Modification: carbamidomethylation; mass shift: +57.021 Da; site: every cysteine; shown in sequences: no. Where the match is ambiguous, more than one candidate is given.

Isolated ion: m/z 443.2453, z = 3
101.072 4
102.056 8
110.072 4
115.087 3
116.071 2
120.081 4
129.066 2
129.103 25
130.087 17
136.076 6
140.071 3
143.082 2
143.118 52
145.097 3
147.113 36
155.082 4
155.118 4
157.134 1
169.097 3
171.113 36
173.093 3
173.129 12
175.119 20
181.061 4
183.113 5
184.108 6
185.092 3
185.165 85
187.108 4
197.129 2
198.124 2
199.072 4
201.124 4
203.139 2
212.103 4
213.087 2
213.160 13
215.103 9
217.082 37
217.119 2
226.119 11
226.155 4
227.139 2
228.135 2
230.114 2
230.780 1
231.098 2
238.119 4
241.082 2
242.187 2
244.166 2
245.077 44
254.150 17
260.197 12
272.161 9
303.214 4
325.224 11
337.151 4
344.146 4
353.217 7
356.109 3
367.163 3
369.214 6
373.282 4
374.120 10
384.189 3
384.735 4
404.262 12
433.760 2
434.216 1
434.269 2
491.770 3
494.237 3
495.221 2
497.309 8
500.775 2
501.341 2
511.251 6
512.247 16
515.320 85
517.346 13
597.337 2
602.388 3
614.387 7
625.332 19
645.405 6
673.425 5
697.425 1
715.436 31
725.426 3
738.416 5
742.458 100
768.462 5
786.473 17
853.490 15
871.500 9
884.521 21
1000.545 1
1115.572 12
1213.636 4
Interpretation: LVDEEPQLTKR
Confidence in the match: 99%
Elemental formula: C57H98N16O20
Precursor mass error: -0.2 ppm
Intensity explained: 31%
Bond coverage: 9 of 10
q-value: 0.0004
Neutral mass: 1326.714 Da
Ion assignments:
mz,ion
101.072,immonium Q
102.056,immonium E
175.119,y1
185.165,a2
213.160,b2
303.214,y2
344.146,internal VDE
356.109,internal DEE-H2O
374.120,internal DEE
404.262,y3
491.770,y8-H2O²⁺
500.775,y8²⁺
517.346,y4
645.405,y5
725.426,y6-NH3
742.458,y6
853.490,y7-H2O
871.500,y7
1000.545,y8
1115.572,y9

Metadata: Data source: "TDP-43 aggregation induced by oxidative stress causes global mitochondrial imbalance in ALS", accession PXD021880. Biological source: Mus musculus. Cleavage enzyme: trypsin. MS instrument: Q Exactive HF. The software merged each recognised isotope cluster into one peak at charge 1.